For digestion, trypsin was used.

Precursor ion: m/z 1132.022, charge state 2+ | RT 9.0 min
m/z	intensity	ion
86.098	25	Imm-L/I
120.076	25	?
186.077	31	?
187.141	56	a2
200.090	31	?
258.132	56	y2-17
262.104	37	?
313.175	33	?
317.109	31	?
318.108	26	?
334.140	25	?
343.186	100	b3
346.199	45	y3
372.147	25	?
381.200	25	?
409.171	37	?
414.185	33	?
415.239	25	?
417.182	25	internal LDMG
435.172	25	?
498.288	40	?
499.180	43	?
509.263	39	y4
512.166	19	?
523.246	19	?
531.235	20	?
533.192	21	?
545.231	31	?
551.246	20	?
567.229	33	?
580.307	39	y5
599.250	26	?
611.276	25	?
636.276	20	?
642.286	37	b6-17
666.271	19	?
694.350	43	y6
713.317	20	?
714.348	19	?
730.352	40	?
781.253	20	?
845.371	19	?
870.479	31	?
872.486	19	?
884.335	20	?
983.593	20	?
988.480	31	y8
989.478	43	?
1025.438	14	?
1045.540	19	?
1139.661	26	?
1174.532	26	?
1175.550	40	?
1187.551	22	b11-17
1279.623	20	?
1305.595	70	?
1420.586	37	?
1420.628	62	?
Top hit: TLQAMNELDMGAFFNAYAQK
Certainty: probable
Intensity explained: 28% | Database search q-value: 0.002 | Organism: Helicobacter pylori | Order not fixed by the main ion series: T1-Q3, A4-A12, A18-K20